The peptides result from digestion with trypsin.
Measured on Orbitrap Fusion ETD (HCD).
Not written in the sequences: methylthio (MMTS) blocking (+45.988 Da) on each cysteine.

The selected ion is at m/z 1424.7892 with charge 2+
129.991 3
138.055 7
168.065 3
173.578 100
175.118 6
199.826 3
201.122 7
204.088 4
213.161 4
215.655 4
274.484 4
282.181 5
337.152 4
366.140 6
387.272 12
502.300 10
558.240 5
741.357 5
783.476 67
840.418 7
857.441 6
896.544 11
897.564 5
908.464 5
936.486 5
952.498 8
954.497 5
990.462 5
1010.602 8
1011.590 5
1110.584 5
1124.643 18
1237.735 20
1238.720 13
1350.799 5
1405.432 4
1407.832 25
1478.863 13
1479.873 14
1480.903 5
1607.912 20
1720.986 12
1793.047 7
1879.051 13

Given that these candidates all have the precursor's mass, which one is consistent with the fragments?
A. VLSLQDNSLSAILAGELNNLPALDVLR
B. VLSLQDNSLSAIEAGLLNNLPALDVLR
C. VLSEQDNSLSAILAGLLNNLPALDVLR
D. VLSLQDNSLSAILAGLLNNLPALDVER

Choice B, VLSLQDNSLSAIEAGLLNNLPALDVLR.

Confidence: 0.99
Peak annotations:
| m/z | ion |
|---|---|
| 175.118 | y1 |
| 201.122 | int. LS |
| 213.161 | b2 |
| 282.181 | b3-H2O |
| 387.272 | y3 |
| 502.300 | y4 |
| 783.476 | y7 |
| 840.418 | b8-NH3 |
| 857.441 | b8 |
| 896.544 | y8 |
| 952.498 | b9-H2O |
| 1010.602 | y9 |
| 1110.584 | b11-H2O |
| 1124.643 | y10 |
| 1237.735 | y11 |
| 1350.799 | y12 |
| 1407.832 | y13 |
| 1478.863 | y14 |
| 1479.873 | y14 isotope |
| 1607.912 | y15 |
| 1720.986 | y16 |
| 1879.051 | y18 |